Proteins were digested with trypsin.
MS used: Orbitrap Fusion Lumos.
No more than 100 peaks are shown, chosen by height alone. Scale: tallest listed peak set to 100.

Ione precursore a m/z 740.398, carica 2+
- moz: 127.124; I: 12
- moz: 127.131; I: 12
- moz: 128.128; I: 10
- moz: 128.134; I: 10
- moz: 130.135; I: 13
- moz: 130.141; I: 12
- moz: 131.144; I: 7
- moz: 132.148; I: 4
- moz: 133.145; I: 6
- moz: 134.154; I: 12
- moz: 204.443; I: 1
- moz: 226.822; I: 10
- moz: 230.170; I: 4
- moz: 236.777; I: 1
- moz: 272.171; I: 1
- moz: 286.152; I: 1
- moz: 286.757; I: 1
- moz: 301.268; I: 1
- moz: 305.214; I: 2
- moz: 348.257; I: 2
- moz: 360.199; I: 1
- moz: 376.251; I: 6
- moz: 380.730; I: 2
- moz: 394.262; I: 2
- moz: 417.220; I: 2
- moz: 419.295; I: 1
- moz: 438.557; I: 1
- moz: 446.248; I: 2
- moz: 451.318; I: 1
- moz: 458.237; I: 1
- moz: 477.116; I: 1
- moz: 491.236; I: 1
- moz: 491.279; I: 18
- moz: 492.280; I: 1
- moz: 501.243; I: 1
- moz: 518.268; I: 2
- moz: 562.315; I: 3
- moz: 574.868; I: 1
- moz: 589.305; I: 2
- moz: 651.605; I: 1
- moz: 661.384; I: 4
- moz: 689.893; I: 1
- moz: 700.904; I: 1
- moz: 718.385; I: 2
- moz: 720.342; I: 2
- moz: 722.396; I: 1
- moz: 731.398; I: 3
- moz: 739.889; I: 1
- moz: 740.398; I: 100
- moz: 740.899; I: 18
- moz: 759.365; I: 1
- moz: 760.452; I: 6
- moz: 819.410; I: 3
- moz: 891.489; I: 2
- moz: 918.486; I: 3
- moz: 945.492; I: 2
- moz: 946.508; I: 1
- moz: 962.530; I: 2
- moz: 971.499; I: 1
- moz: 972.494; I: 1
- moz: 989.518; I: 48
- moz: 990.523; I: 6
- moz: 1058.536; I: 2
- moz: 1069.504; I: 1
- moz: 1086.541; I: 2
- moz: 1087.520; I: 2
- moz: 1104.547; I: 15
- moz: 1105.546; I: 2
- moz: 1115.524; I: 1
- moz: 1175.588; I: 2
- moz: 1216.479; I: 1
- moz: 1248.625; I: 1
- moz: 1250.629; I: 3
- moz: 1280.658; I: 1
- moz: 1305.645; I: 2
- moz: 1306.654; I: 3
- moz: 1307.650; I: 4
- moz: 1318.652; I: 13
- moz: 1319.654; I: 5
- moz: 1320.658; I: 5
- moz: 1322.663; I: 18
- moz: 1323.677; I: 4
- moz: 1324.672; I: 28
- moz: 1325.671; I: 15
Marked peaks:
* 127.124 = tag reporter
* 127.131 = tag reporter
* 128.128 = tag reporter
* 128.134 = tag reporter
* 130.135 = tag reporter
* 130.141 = tag reporter
* 131.144 = tag reporter
* 132.148 = tag reporter
* 133.145 = tag reporter
* 134.154 = tag reporter
* 286.152 = y3-NH3
* 305.214 = intact tag
* 348.257 = a1
* 360.199 = y4
* 376.251 = b1
* 417.220 = y5
* 491.279 = b2
* 492.280 = b2+i
* 501.243 = y6-NH3
* 518.268 = y6
* 562.315 = b3
* 589.305 = y7
* 661.384 = b4
* 720.342 = y8
* 731.398 = parent-H2O(2+)
* 740.398 = parent(2+)
* 740.899 = parent(2+)+i
* 760.452 = b5
* 819.410 = y9
* 891.489 = b6
* 918.486 = y10
* 962.530 = b7
* 989.518 = y11
* 990.523 = y11+i
* 1086.541 = y12-H2O
* 1087.520 = y12-NH3
* 1104.547 = y12
* 1105.546 = y12+i
Candidates:
#1 (tmtpro)-AN(deam)AVVMATGGAGR - near certain
Elemental formula: C55[13C]7H107N17[15N]2O20S | Calculated monoisotopic mass: 1478.7836 Da | Cleavages seen: 9 of 12 | Observed mass: 1478.781 Da | Order not fixed by the main ion series: G10-R13